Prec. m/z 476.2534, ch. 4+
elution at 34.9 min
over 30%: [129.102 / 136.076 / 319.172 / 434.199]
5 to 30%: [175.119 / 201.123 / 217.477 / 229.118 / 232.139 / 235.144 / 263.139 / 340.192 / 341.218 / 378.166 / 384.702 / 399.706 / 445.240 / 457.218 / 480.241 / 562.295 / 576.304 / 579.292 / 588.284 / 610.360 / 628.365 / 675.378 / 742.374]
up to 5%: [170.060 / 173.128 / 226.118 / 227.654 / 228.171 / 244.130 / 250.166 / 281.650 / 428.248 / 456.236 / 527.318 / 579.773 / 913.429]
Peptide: VKDLATVYVDVLKDSGR with an aluminium ion in place of three protons (+23.958 Da); the site is not settled
Assignment confidence: 0.90
Next best: none in contention
Organism: Homo sapiens
Interpreted peaks:
- y1, 175.119
- y2, 232.139
- y3, 319.172
- y4, 434.199
- y5, 562.295
- y5^2+, 281.650
- y6, 675.378
- y8, 913.429
- y8^2+, 457.218
- y10^2+, 588.284
- b2, 228.171
- b5, 527.318
- b6, 628.365
- y10-NH3^2+, 579.773
- b6-H2O, 610.360
- TV-CO internal, 173.128
- TV internal, 201.123
- DL internal, 229.118
- VY-CO internal, 235.144
- KD internal, 244.130
- VY internal, 263.139
- KDLA internal, 428.248
- D(al)VLK internal, 480.241
- immonium Y, 136.076

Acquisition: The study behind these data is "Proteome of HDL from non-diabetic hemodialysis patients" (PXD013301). The sample is from Homo sapiens. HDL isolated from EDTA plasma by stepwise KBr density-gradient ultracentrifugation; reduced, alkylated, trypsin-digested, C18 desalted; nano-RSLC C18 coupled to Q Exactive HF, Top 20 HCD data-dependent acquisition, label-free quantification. Recorded for this sample: material: HDL from plasma; clinical group: hemodialysis, non-diabetic. For digestion, trypsin was used.